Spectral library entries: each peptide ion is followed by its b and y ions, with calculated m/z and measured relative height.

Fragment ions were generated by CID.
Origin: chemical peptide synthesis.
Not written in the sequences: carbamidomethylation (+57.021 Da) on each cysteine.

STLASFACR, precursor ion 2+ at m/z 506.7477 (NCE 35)
mz 175.119 | I 4 | assignment y1;
mz 189.087 | I 9 | assignment b2;
mz 277.131 | I 1 | assignment y4^2;
mz 302.171 | I 18 | assignment b3;
mz 320.647 | I 1 | assignment y5^2;
mz 335.150 | I 17 | assignment y2;
mz 356.166 | I 2 | assignment y6^2;
mz 373.208 | I 42 | assignment b4;
mz 406.187 | I 36 | assignment y3;
mz 412.708 | I 51 | assignment y7^2;
mz 460.240 | I 16 | assignment b5;
mz 463.232 | I 2 | assignment y8^2;
mz 553.255 | I 45 | assignment y4;
mz 607.309 | I 11 | assignment b6;
mz 640.287 | I 100 | assignment y5;
mz 678.346 | I 6 | assignment b7;
mz 711.324 | I 67 | assignment y6;
mz 824.408 | I 36 | assignment y7;
mz 838.376 | I 5 | assignment b8;
mz 925.456 | I 1 | assignment y8

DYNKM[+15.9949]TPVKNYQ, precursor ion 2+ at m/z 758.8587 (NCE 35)
mz 279.098 | I 8 | assignment b2;
mz 310.140 | I 4 | assignment y2;
mz 385.163 | I 1 | assignment b6^2;
mz 393.140 | I 7 | assignment b3;
mz 424.183 | I 6 | assignment y3;
mz 425.227 | I 1 | assignment y7^2;
mz 433.689 | I 1 | assignment b7^2;
mz 483.223 | I 1 | assignment b8^2;
mz 498.745 | I 1 | assignment y8^2;
mz 521.235 | I 9 | assignment b4;
mz 547.271 | I 6 | assignment b9^2;
mz 552.278 | I 33 | assignment y4;
mz 562.792 | I 9 | assignment y9^2;
mz 604.292 | I 22 | assignment b10^2;
mz 619.814 | I 32 | assignment y10^2;
mz 651.346 | I 8 | assignment y5;
mz 668.271 | I 33 | assignment b5;
mz 685.824 | I 69 | assignment b11^2;
mz 701.345 | I 100 | assignment y11^2;
mz 748.399 | I 25 | assignment y6;
mz 769.319 | I 27 | assignment b6;
mz 849.446 | I 28 | assignment y7;
mz 866.371 | I 3 | assignment b7;
mz 965.440 | I 39 | assignment b8;
mz 996.482 | I 24 | assignment y8;
mz 1093.535 | I 44 | assignment b9;
mz 1124.577 | I 9 | assignment y9;
mz 1207.578 | I 7 | assignment b10;
mz 1238.620 | I 4 | assignment y10;
mz 1370.641 | I 3 | assignment b11

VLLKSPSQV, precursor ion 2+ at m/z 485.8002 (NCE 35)
mz 213.160 | I 43 | assignment b2;
mz 246.145 | I 2 | assignment y2;
mz 271.189 | I 1 | assignment b5^2;
mz 319.715 | I 1 | assignment b6^2;
mz 323.182 | I 1 | assignment y6^2;
mz 326.244 | I 9 | assignment b3;
mz 333.177 | I 1 | assignment y3;
mz 379.724 | I 4 | assignment y7^2;
mz 427.261 | I 29 | assignment b8^2;
mz 430.230 | I 3 | assignment y4;
mz 436.266 | I 6 | assignment y8^2;
mz 454.339 | I 6 | assignment b4;
mz 517.262 | I 11 | assignment y5;
mz 541.371 | I 3 | assignment b5;
mz 638.424 | I 1 | assignment b6;
mz 645.357 | I 20 | assignment y6;
mz 725.456 | I 8 | assignment b7;
mz 758.441 | I 100 | assignment y7;
mz 853.514 | I 10 | assignment b8;
mz 871.525 | I 3 | assignment y8

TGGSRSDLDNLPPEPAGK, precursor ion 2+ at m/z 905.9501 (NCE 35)
mz 275.171 | I 1 | assignment y3;
mz 303.130 | I 1 | assignment b4;
mz 372.224 | I 19 | assignment y4;
mz 445.204 | I 1 | assignment b9^2;
mz 459.231 | I 1 | assignment b5;
mz 461.753 | I 1 | assignment y9^2;
mz 501.267 | I 1 | assignment y5;
mz 502.226 | I 1 | assignment b10^2;
mz 519.267 | I 1 | assignment y10^2;
mz 546.263 | I 2 | assignment b6;
mz 558.768 | I 1 | assignment b11^2;
mz 598.320 | I 7 | assignment y6;
mz 607.294 | I 1 | assignment b12^2;
mz 633.322 | I 1 | assignment y12^2;
mz 661.290 | I 14 | assignment b7;
mz 695.372 | I 94 | assignment y7;
mz 720.342 | I 1 | assignment b14^2;
mz 754.889 | I 1 | assignment y14^2;
mz 768.868 | I 1 | assignment b15^2;
mz 774.374 | I 5 | assignment b8;
mz 798.405 | I 1 | assignment y15^2;
mz 804.387 | I 2 | assignment b16^2;
mz 808.456 | I 6 | assignment y8;
mz 826.916 | I 7 | assignment y16^2;
mz 832.897 | I 3 | assignment b17^2;
mz 889.401 | I 36 | assignment b9;
mz 922.499 | I 19 | assignment y9;
mz 1003.444 | I 11 | assignment b10;
mz 1037.526 | I 3 | assignment y10;
mz 1116.528 | I 100 | assignment b11;
mz 1150.610 | I 11 | assignment y11;
mz 1213.581 | I 9 | assignment b12;
mz 1265.637 | I 1 | assignment y12;
mz 1310.634 | I 1 | assignment b13;
mz 1352.669 | I 2 | assignment y13;
mz 1439.676 | I 44 | assignment b14;
mz 1508.770 | I 1 | assignment y14;
mz 1536.729 | I 1 | assignment b15;
mz 1607.766 | I 2 | assignment b16;
mz 1652.824 | I 1 | assignment y16;
mz 1664.787 | I 1 | assignment b17

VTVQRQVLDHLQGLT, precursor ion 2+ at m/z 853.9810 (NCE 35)
mz 290.171 | I 1 | assignment y3;
mz 300.192 | I 1 | assignment b3;
mz 392.203 | I 1 | assignment y7^2;
mz 406.243 | I 1 | assignment b7^2;
mz 418.230 | I 2 | assignment y4;
mz 428.250 | I 1 | assignment b4;
mz 448.745 | I 1 | assignment y8^2;
mz 498.280 | I 1 | assignment y9^2;
mz 520.298 | I 1 | assignment b9^2;
mz 531.314 | I 2 | assignment y5;
mz 562.309 | I 1 | assignment y10^2;
mz 584.352 | I 2 | assignment b5;
mz 588.828 | I 11 | assignment b10^2;
mz 640.359 | I 1 | assignment y11^2;
mz 645.370 | I 11 | assignment b11^2;
mz 668.373 | I 11 | assignment y6;
mz 704.389 | I 2 | assignment y12^2;
mz 709.399 | I 42 | assignment b12^2;
mz 712.410 | I 2 | assignment b6;
mz 737.910 | I 48 | assignment b13^2;
mz 753.923 | I 2 | assignment y13^2;
mz 783.400 | I 9 | assignment y7;
mz 794.452 | I 100 | assignment b14^2;
mz 811.478 | I 10 | assignment b7;
mz 896.484 | I 5 | assignment y8;
mz 924.562 | I 13 | assignment b8;
mz 995.552 | I 1 | assignment y9;
mz 1039.589 | I 21 | assignment b9;
mz 1123.611 | I 1 | assignment y10;
mz 1176.648 | I 8 | assignment b10;
mz 1279.712 | I 3 | assignment y11;
mz 1289.732 | I 9 | assignment b11;
mz 1407.770 | I 1 | assignment y12;
mz 1417.791 | I 1 | assignment b12;
mz 1474.812 | I 1 | assignment b13;
mz 1506.839 | I 1 | assignment y13

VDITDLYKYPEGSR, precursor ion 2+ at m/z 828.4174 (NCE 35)
mz 262.151 | I 1 | assignment y2;
mz 319.172 | I 12 | assignment y3;
mz 328.187 | I 3 | assignment b3;
mz 418.717 | I 1 | assignment y7^2;
mz 429.234 | I 3 | assignment b4;
mz 448.215 | I 3 | assignment y4;
mz 500.248 | I 2 | assignment y8^2;
mz 544.261 | I 10 | assignment b5;
mz 545.268 | I 68 | assignment y5;
mz 556.790 | I 4 | assignment y9^2;
mz 614.304 | I 8 | assignment y10^2;
mz 657.345 | I 9 | assignment b6;
mz 664.828 | I 21 | assignment y11^2;
mz 669.335 | I 1 | assignment b11^2;
mz 697.846 | I 1 | assignment b12^2;
mz 708.331 | I 90 | assignment y6;
mz 721.370 | I 100 | assignment y12^2;
mz 741.362 | I 1 | assignment b13^2;
mz 778.883 | I 9 | assignment y13^2;
mz 820.409 | I 8 | assignment b7;
mz 836.426 | I 40 | assignment y7;
mz 948.504 | I 4 | assignment b8;
mz 999.489 | I 53 | assignment y8;
mz 1111.567 | I 25 | assignment b9;
mz 1112.573 | I 37 | assignment y9;
mz 1208.620 | I 1 | assignment b10;
mz 1227.600 | I 11 | assignment y10;
mz 1328.648 | I 7 | assignment y11;
mz 1337.662 | I 5 | assignment b11;
mz 1394.684 | I 1 | assignment b12;
mz 1441.732 | I 1 | assignment y12;
mz 1481.716 | I 1 | assignment b13;
mz 1556.759 | I 1 | assignment y13

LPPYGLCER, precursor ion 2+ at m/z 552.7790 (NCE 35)
mz 175.119 | I 2 | assignment y1;
mz 211.144 | I 9 | assignment b2;
mz 289.142 | I 1 | assignment y4^2;
mz 304.162 | I 2 | assignment y2;
mz 308.197 | I 1 | assignment b3;
mz 399.184 | I 1 | assignment y6^2;
mz 447.711 | I 34 | assignment y7^2;
mz 464.192 | I 2 | assignment y3;
mz 471.260 | I 4 | assignment b4;
mz 496.237 | I 100 | assignment y8^2;
mz 528.282 | I 3 | assignment b5;
mz 577.276 | I 1 | assignment y4;
mz 634.298 | I 7 | assignment y5;
mz 641.366 | I 3 | assignment b6;
mz 797.361 | I 3 | assignment y6;
mz 801.396 | I 3 | assignment b7;
mz 894.414 | I 79 | assignment y7;
mz 930.439 | I 2 | assignment b8;
mz 991.467 | I 1 | assignment y8

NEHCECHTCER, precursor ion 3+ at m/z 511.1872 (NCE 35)
mz 175.119 | I 3 | assignment y1;
mz 244.093 | I 13 | assignment b2;
mz 271.095 | I 3 | assignment b4^2;
mz 283.124 | I 4 | assignment y4^2;
mz 351.653 | I 3 | assignment y5^2;
mz 381.152 | I 4 | assignment b3;
mz 415.631 | I 9 | assignment b6^2;
mz 431.668 | I 30 | assignment y6^2;
mz 464.192 | I 26 | assignment y3;
mz 565.240 | I 14 | assignment y4;
mz 576.205 | I 50 | assignment y8^2;
mz 614.700 | I 7 | assignment b9^2;
mz 644.734 | I 100 | assignment y9^2;
mz 670.225 | I 16 | assignment b5;
mz 702.299 | I 10 | assignment y5;
mz 991.372 | I 2 | assignment y7

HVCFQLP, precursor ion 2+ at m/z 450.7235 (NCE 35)
mz 229.155 | I 15 | assignment y2;
mz 237.135 | I 1 | assignment b2;
mz 336.650 | I 7 | assignment b5^2;
mz 357.213 | I 2 | assignment y3;
mz 393.192 | I 38 | assignment b6^2;
mz 397.165 | I 4 | assignment b3;
mz 504.282 | I 2 | assignment y4;
mz 544.234 | I 2 | assignment b4;
mz 672.292 | I 19 | assignment b5;
mz 763.381 | I 1 | assignment y6;
mz 785.376 | I 100 | assignment b6